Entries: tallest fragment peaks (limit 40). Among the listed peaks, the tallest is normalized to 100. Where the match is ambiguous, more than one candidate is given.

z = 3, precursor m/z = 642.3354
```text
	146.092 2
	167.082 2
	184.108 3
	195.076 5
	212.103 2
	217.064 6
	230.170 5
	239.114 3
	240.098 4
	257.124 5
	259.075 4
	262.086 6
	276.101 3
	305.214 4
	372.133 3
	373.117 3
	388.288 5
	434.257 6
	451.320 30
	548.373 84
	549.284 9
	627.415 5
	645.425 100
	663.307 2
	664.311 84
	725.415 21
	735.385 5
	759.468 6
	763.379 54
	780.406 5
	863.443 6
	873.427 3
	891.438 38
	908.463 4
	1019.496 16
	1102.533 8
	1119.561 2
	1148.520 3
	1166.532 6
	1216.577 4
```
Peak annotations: 451.320 = y1 +K[+304.2071] | 548.373 = y2 +P | 645.425 = y3 +P | 759.468 = y4 +N | 434.257 = b1 +[+304.2071]-E | 549.284 = b2 +D | 664.311 = b3 +D | 763.379 = b4 +V | 891.438 = b5 +Q | 1019.496 = b6 +Q | 1166.532 = b7 +M[+15.9949] | 627.415 = y3-H2O | 873.427 = b5-H2O | 1102.533 = b7-CH4SO | 1148.520 = b7-H2O | 1216.577 = b8-CH4SO | 735.385 = a4 | 863.443 = a5 | 184.108 = internal NP-CO | 212.103 = internal NP | 257.124 = internal QQ | 262.086 = internal M[+15.9949]N | 276.101 = internal QM[+15.9949] | 305.214 = whole tag
Top candidate: [+304.2071]-EDDVQQM[+15.9949]NPPK[+304.2071]
Reliability: very strong
Formula: C69[13C]14H135N17[15N]4O28S
Explained intensity: 87%
Backbone bonds with an ion: 10 of 10
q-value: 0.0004
Protein match: Myosin heavy chain, cardiac muscle isoform isoform X3 (LOC103050634, A0A9F2QWV4)
Stretches of unproven order: none

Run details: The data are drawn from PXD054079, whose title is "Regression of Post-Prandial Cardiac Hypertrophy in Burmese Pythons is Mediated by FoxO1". Organism: Python bivittatus. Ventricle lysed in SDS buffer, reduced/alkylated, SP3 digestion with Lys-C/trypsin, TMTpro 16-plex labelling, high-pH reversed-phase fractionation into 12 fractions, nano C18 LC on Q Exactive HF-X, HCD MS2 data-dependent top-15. Recorded for this sample: material: heart ventricle tissue; mixed: pooled feeding timepoints (TMT multiplex). The peptides result from digestion with trypsin. Note that the instrument was Q Exactive HF-X. Fragment m/z values are singly charged equivalents where a charge could be assigned, and as recorded otherwise.